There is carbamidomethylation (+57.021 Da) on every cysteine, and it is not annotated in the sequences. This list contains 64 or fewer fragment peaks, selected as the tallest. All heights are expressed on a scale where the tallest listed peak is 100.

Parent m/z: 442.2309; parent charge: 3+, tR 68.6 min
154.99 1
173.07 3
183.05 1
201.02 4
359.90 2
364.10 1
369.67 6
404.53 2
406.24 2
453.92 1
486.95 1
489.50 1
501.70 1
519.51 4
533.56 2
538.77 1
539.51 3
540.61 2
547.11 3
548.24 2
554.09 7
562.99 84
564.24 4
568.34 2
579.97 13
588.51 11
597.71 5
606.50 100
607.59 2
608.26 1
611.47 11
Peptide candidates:
* ISSMVLMKMRE (almost certain, 99%)
Calculated mass: 1323.6713 Da
Bond coverage: 3 of 10
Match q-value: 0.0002
Source protein: Probable heat shock protein ssa2 (ssa2, O59855)
Position in protein: 117-127
Order taken from the database: M4-E11
Ion assignments:
519.51 y8++
562.99 y9++
606.50 y10++
201.02 b2
173.07 a2

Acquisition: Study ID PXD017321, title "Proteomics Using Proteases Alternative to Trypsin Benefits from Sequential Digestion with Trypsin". Organism(s): Schizosaccharomyces pombe OY26. Recorded for this sample: strain: oy26; material: whole cell lysate; extract: in-gel digest with GluC. enzyme=Glu-C. Spectra were acquired by CID fragmentation; the instrument was LTQ Orbitrap Elite. The fragment scans are low resolution (about ±0.5 m/z).